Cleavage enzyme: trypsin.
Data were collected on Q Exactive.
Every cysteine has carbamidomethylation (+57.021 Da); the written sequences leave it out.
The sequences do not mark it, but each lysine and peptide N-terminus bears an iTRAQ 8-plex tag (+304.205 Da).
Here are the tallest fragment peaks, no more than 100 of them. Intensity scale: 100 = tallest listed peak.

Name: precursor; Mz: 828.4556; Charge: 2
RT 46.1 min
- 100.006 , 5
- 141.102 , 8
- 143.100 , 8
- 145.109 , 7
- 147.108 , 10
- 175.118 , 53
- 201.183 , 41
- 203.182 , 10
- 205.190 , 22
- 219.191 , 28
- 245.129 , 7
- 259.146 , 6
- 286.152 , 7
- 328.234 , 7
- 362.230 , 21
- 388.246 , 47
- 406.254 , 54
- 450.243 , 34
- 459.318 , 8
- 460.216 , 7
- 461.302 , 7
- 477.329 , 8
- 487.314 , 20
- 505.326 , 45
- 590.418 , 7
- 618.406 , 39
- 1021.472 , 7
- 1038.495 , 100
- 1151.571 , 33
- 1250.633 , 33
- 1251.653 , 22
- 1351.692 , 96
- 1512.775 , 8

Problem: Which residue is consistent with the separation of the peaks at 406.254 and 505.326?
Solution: The spacing of 99.072 matches valine (V), whose residue mass is 99.068.

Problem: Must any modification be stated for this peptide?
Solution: No, there is none to report.

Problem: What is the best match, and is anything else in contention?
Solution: TVLPFSQEFQR 0.99

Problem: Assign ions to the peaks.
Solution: 175.118 -> y1; 450.243 -> y3; 1038.495 -> y8; 1151.571 -> y9; 1250.633 -> y10; 406.254 -> b1; 505.326 -> b2; 618.406 -> b3; 286.152 -> y2-NH3; 1021.472 -> y8-NH3; 487.314 -> b2-H2O; 477.329 -> a2; 590.418 -> a3; 460.216 -> int PFSQ

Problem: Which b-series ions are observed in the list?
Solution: b1, b2 and b3.

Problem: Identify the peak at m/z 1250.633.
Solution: Peak m/z 1250.633 -> y10: the last 10 residues (VLPFSQEFQR), charge 1+.